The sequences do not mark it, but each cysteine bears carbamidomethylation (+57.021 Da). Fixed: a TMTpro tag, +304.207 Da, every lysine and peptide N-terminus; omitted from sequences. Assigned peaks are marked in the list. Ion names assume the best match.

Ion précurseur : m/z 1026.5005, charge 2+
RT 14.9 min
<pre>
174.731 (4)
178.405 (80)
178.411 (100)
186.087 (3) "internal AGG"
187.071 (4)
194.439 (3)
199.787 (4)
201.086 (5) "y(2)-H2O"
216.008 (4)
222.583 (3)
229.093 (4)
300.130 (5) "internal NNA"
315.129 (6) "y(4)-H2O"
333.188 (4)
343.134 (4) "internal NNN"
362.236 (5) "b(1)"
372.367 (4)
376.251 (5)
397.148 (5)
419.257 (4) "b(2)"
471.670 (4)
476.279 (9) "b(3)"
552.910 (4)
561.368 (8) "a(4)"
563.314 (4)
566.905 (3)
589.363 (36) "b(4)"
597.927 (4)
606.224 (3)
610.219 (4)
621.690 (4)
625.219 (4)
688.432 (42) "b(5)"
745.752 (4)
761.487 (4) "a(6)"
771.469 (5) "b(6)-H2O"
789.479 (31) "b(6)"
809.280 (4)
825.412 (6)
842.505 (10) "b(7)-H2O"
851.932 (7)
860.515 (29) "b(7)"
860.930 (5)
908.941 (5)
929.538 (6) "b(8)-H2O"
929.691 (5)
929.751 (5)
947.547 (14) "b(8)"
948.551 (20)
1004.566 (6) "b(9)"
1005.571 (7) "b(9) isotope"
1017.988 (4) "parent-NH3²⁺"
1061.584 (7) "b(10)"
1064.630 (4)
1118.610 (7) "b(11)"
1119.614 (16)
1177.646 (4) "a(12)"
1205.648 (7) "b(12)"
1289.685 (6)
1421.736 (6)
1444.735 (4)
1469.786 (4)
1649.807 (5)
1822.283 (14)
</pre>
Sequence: GGGLVTASGGGSTNNNAGGEA
Certainty: very high
Formula: C75[13C]7H135N25[15N]2O34; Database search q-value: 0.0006; Source protein: Zinc finger and BTB domain-containing protein 10 (ZBTB10, Q96DT7); Organism: Homo sapiens

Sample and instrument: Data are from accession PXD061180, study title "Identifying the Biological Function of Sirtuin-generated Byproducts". Sample: Homo sapiens. Conditions of this sample: strain: HCT116; material: cell lysate; extract: soluble fraction after 48-58 °C heat gradient; multiplexed treatments: water control, O-acetyl-ADP-ribose, ADP-ribose, nicotinamide, NAD, AMP (1 mM each). For digestion, trypsin was used. Peptides were fragmented with HCD and the spectra were recorded on Orbitrap Fusion Lumos.